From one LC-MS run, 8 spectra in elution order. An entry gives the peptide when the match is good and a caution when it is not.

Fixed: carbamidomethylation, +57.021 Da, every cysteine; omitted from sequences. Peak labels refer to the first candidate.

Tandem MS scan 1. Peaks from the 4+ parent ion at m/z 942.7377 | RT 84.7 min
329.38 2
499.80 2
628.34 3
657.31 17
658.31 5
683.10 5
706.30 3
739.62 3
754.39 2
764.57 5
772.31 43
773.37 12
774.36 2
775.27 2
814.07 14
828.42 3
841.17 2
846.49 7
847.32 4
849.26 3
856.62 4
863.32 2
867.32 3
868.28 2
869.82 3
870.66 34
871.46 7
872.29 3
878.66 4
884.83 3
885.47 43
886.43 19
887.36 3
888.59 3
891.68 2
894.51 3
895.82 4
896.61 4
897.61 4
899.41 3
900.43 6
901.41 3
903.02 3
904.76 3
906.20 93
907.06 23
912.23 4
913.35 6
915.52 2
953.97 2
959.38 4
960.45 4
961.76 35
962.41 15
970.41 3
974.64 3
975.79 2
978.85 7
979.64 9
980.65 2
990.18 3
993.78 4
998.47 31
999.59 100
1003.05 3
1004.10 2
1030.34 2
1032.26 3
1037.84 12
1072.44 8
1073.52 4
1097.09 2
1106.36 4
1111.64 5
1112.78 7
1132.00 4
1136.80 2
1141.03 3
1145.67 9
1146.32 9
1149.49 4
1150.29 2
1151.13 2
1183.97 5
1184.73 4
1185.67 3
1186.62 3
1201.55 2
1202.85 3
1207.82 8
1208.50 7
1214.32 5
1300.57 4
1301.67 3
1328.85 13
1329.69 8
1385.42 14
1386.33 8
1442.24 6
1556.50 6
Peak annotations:
657.31  y6
772.31  y7 +D
885.47  y8 +L
998.47  y9 +I
1111.64  y10 +I
706.30  b6
870.66  b15 2+
906.20  b16 2+ +A
1328.85  b24 2+
1385.42  b25 2+ +I
961.76  b26 3+ +I
999.59  b27 3+ +L
1037.84  b28 3+ +D
1145.67  b31 3+ +PQV
1207.82  b33 3+ +DA
658.31  y6 isotope
773.37  y7 isotope
886.43  y8 isotope
Candidates, best first:
1. VHQILDN[Deamidated]KPGYVYVLAPNSTSENDIILDPQVDAK with an M+1 precursor (confidence 0.30)
2. VHQILDNKPGYVYVLAPNSTSEN[Deamidated]DIILDPQVDAK with an M+1 precursor (confidence 0.25)
3. VHQILDNKPGYVYVLAPN[Deamidated]STSEN[Deamidated]DIILDPQVDAK (confidence 0.25)

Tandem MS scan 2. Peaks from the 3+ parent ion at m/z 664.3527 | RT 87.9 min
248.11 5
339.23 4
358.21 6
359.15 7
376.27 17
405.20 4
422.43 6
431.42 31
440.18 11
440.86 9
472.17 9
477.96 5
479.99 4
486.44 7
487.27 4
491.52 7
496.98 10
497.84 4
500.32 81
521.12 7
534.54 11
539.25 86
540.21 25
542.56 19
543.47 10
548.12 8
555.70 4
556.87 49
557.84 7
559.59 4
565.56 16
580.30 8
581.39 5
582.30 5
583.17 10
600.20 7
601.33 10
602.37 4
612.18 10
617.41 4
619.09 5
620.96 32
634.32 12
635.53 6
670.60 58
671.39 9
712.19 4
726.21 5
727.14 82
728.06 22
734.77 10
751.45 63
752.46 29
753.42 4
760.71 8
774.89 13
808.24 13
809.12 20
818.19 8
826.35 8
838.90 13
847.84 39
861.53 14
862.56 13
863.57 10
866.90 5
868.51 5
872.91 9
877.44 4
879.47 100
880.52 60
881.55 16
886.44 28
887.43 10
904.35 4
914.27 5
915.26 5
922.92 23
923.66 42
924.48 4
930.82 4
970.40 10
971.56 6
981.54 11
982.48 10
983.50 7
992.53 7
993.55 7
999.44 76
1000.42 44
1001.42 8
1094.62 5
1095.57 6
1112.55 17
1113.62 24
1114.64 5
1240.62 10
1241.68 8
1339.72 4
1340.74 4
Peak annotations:
248.11  y2 +TK
376.27  y3 +Q
539.25  y4 +Y
751.45  y6 +VI
879.47  y7 +Q
440.18  y7 2+
992.53  y8 +I
496.98  y8 2+
760.71  y13 2+
818.19  y14 2+ +D
472.17  b5
600.20  b6 +Q
886.44  b9 +NGN[Deamidated]
999.44  b10 +L
500.32  b10 2+
1112.55  b11 +I
556.87  b11 2+
1240.62  b12 +Q
620.96  b12 2+
1339.72  b13 +V
670.60  b13 2+
727.14  b14 2+ +I
872.91  b16 2+ +YQ
922.92  b17 2+ +T
358.21  y3-H2O
359.15  y3-NH3
634.32  y5-H2O
861.53  y7-H2O
339.23  b4-H2O
582.30  b6-H2O
583.17  b6-NH3
1095.57  b11-NH3
540.21  y4 isotope
752.46  y6 isotope
880.52  y7 isotope
887.43  b9 isotope
1000.42  b10 isotope
1241.68  b12 isotope
Candidates, best first:
1. IGSVDQNGN[Deamidated]LIQVIYQTK (confidence 0.50)
2. IGSVDQN[Deamidated]GNLIQVIYQTK (confidence 0.50)
Same sequence; the site is what is uncertain.

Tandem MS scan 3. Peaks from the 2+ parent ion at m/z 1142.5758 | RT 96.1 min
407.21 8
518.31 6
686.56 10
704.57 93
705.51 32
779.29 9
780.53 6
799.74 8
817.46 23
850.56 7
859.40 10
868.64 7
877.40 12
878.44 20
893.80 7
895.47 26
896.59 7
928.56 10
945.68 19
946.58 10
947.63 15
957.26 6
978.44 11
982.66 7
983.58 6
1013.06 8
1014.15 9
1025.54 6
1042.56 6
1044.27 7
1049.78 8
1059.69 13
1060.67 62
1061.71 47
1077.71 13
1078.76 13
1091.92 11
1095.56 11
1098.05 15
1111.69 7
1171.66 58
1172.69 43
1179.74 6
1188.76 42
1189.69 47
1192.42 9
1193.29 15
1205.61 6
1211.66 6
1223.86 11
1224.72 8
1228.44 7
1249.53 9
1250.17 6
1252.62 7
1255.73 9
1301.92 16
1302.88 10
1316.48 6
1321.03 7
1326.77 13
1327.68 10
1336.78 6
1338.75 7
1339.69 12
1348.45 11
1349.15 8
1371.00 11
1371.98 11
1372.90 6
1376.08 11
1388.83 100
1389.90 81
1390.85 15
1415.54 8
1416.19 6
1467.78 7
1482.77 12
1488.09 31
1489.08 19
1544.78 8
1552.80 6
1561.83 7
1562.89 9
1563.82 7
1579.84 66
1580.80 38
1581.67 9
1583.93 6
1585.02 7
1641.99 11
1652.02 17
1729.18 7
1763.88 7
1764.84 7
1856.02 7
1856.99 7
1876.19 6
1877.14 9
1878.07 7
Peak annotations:
407.21  y3 +FLK
704.57  y6 +PSL
945.68  y8 +QI
1060.67  y9 +N[Deamidated]
1189.69  y10 +Q[Deamidated]
1389.90  y12 +SI
1652.02  y14 +YV
947.63  y16 2+ +NQ
895.47  b8
1095.56  b10 +SI
1339.69  b12 +Q[Deamidated]N[Deamidated]
1467.78  b13 +Q
1764.84  b16 +IPS
928.56  y8-NH3
1876.19  y16-H2O
1877.14  y16-NH3
779.29  b7-NH3
877.40  b8-H2O
878.44  b8-NH3
1552.80  a14
686.56  y6-H2O or y12-H2O 2+
705.51  y6 isotope
896.59  b8 isotope
946.58  y8 isotope
1061.71  y9 isotope
1390.85  y12 isotope
Candidates, best first:
1. DSSTNQYVSIQ[Deamidated]N[Deamidated]QIPSLFLK (confidence 0.45)
2. DSSTNQYVSIQN[Deamidated]Q[Deamidated]IPSLFLK (confidence 0.40)
3. DSSTNQYVSIQ[Deamidated]NQ[Deamidated]IPSLFLK (confidence 0.10)
Same sequence; the site is what is uncertain.

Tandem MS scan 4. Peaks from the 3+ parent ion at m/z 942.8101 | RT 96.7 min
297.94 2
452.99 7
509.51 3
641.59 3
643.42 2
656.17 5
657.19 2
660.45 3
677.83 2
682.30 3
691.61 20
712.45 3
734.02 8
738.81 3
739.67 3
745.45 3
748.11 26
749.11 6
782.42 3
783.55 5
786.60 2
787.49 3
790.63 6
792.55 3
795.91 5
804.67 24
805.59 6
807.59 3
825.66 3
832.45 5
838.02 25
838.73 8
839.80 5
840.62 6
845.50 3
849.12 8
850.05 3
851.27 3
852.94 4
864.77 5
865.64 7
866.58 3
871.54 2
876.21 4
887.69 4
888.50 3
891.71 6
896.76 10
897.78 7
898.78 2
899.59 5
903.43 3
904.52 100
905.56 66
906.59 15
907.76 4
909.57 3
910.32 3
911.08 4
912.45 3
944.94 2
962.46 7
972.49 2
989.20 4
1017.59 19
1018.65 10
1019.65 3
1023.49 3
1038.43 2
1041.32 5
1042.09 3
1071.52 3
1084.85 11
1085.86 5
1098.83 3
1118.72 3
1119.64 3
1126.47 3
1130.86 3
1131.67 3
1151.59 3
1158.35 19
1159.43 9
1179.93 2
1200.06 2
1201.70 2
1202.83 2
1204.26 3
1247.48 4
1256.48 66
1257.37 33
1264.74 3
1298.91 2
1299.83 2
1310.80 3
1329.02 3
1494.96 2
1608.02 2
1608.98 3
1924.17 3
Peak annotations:
660.45  y6
904.52  y8 +PF
1017.59  y9 +I
1201.70  y11 +AI
1084.85  y20 2+
1158.35  y21 2+ +F
1256.48  y23 2+ +PV
838.02  y23 3+
849.12  b16 2+
804.67  b15-H2O 2+
896.76  b17-H2O 2+
1018.65  y9 isotope
Candidates, best first:
1. DSIPVFSSQHPN[Deamidated]SIDAIIPFNDNLGK (confidence 0.75)
2. DSIPVFSSQ[Deamidated]HPNSIDAIIPFNDNLGK (confidence 0.10)
Same sequence; the site is what is uncertain.

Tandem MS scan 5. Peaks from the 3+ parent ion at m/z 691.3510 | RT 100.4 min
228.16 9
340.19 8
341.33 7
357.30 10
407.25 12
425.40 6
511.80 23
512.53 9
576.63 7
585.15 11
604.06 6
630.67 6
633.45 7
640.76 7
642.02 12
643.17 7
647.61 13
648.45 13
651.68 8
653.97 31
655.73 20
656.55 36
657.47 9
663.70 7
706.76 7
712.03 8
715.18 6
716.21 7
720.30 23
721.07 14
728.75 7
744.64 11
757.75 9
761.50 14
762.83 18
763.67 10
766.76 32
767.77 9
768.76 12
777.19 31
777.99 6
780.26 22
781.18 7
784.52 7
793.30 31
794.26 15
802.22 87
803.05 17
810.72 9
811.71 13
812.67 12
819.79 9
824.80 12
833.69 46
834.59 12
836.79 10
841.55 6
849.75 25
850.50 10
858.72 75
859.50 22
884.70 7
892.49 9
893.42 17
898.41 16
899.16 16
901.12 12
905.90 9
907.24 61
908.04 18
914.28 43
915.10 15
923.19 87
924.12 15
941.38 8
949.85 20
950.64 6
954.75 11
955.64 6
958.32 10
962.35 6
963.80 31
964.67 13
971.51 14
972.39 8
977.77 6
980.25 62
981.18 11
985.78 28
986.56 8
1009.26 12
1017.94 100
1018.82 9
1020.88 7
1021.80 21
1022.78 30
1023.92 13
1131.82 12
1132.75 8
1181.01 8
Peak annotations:
407.25  y3 +FLK
633.45  y5 +II
761.50  y6 +Q
914.28  y7 +D[Cation:Ca]
585.15  y10 2+ +PSA
766.76  y13 2+ +TNF
802.22  y14 2+ +A
858.72  y15 2+ +I
923.19  y16 2+ +E
980.25  y17 2+ +N
228.16  b2 +LN
357.30  b3 +E
656.55  b12 2+
720.30  b13 2+ +Q
777.19  b14 2+ +I
833.69  b15 2+ +I
907.24  b16 2+ +F
963.80  b17 2+ +L
340.19  b3-NH3
915.10  y7 isotope
Candidates, best first:
1. LNEIATNFPSADQIIFLK plus a calcium ion in place of two protons (+37.947 Da), site not determined (confidence 0.90)

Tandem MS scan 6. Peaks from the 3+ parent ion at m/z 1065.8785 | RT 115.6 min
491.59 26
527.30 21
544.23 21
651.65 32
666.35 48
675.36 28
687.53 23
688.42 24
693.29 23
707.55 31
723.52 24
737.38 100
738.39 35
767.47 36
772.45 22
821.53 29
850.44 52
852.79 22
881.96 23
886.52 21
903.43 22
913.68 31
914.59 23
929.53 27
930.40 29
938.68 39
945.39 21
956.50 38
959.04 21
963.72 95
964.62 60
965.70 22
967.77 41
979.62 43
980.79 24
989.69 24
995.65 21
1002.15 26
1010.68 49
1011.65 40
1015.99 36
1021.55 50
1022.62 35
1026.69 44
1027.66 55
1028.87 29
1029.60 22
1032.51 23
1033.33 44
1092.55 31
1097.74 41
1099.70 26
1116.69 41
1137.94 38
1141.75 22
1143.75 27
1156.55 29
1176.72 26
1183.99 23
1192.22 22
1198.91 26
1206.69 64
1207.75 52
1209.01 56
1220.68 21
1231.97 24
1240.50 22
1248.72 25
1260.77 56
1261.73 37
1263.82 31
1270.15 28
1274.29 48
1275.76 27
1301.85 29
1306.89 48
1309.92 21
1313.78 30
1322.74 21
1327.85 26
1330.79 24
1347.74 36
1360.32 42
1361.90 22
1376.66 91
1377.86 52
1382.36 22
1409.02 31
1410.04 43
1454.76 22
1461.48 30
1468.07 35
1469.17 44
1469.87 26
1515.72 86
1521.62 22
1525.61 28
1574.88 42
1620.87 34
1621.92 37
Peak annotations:
737.38  y6
850.44  y7 +I
963.72  y8 +L
1092.55  y9 +E
1206.69  y10 +N
1376.66  y12 +GL
1620.87  y14 +N[Deamidated]E
1141.75  y20 2+
1327.85  y23 2+ +ENE
913.68  b8
1026.69  b9 +L
1097.74  b10 +A
1260.77  b11 +Y
1347.74  b12 +S
1574.88  b14 +NI
938.68  b17 2+ +N[Deamidated]EG
1116.69  b20 2+ +LNE
1468.07  b26 2+
1301.85  y11-H2O
1330.79  b12-NH3
929.53  b17-H2O 2+
1220.68  b22-H2O 2+
738.39  y6 isotope
914.59  b8 isotope
964.62  y8 isotope
1207.75  y10 isotope
1261.73  b11 isotope
1377.86  y12 isotope
1621.92  y14 isotope
Candidates, best first:
1. LNGKQENELAYSNIN[Deamidated]EGLNELITNFDLK with an M+1 precursor (confidence 0.45)
2. LNGKQENELAYSNINEGLNELITNFDLK with an M+2 precursor (confidence 0.20)
3. LNGKQENELAYSNINEGLN[Deamidated]ELITNFDLK with an M+1 precursor (confidence 0.10)
4. LNGKQENELAYSN[Deamidated]INEGLNELITNFDLK with an M+1 precursor (confidence 0.05)
The 1 Da shift has two readings: isotope or deamidation.

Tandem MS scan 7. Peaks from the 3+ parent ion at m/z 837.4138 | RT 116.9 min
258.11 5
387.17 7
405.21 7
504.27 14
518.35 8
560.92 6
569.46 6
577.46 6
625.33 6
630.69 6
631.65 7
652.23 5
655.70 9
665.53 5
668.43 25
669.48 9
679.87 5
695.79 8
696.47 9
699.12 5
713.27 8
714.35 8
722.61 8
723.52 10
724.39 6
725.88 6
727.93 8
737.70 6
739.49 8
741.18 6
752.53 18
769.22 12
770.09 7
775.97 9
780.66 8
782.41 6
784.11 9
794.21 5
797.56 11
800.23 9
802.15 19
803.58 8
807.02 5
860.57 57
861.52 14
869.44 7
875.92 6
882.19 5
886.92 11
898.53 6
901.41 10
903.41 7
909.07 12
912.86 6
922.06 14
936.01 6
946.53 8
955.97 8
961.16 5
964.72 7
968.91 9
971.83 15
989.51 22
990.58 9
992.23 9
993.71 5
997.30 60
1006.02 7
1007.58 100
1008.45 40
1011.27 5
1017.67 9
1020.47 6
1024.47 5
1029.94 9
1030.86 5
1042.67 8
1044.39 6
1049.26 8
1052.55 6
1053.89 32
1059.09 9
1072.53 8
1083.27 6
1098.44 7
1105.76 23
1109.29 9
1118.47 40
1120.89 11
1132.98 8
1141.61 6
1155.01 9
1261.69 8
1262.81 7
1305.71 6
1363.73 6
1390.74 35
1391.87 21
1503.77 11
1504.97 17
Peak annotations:
405.21  y3 +EEK
518.35  y4 +L
860.57  y7 +N[Deamidated]NL
1007.58  y8 +F
504.27  y8 2+
560.92  y9 2+ +I
922.06  y15 2+
971.83  y16 2+ +V
569.46  b6
668.43  b7 +V
739.49  b8 +A
1017.67  b10 +DY
1261.69  b12 +DE
1390.74  b13 +E
695.79  b13 2+
1503.77  b14 +I
752.53  b14 2+
997.30  b18 2+
1053.89  b19 2+ +L
1118.47  b20 2+ +E
387.17  y3-H2O
1109.29  b20-H2O 2+
989.51  y8-H2O or a10
669.48  b7 isotope
861.52  y7 isotope
1008.45  y8 isotope
1262.81  b12 isotope
1391.87  b13 isotope
Candidates, best first:
1. LALAEAVADYDEEIFN[Deamidated]NLLEEK (confidence 0.55)
2. LALAEAVADYDEEIFNN[Deamidated]LLEEK (confidence 0.45)
Same sequence; the site is what is uncertain.

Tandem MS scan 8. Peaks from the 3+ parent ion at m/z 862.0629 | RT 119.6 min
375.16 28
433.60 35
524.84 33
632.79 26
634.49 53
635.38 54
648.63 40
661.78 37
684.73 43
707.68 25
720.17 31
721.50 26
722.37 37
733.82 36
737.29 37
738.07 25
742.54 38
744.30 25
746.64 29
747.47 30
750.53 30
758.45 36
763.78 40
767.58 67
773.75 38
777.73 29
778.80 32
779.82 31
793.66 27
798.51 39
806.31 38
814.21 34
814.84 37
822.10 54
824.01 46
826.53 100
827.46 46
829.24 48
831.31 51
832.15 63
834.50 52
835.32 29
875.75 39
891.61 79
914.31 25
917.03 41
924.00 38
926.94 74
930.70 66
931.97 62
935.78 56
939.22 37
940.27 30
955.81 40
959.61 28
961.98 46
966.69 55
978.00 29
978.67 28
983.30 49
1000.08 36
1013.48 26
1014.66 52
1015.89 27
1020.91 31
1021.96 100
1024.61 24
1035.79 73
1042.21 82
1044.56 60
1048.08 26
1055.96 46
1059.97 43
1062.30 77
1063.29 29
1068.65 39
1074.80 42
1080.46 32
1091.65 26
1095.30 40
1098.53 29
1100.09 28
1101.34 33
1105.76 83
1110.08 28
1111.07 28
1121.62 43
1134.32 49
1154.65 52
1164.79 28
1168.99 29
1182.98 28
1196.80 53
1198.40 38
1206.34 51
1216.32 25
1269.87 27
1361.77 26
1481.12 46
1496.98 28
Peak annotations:
634.49  y6
721.50  y7 +S
834.50  y8 +L
891.61  y9 +G
758.45  y14 2+
1206.34  y21 2+
826.53  b7
1068.65  b9 +LE
773.75  b13 2+
875.75  b15 2+ +FG
931.97  b16 2+ +L
827.46  b7 isotope
835.32  y8 isotope
Candidates, best first:
1. TAEVFDYLEQFSDFGLSGN[Deamidated]SDLK with an M+1 precursor (confidence 0.45)

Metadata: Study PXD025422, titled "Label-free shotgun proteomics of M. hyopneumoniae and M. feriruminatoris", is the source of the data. The study's record names Mesomycoplasma hyopneumoniae 232 and Mycoplasma feriruminatoris. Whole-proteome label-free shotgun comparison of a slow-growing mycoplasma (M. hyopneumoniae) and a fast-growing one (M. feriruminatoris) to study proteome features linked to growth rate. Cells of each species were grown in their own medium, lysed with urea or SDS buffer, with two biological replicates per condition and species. Conditions of this sample: strain: 232; material: cells; medium: Hayflick medium without glucose with 0.5% sodium pyruvate; time: 48 h growth. The proteins underwent trypsin digestion. Fragmentation: CID; instrument: LTQ Orbitrap Velos. Fragment masses are of low resolution, good to about 0.5 m/z.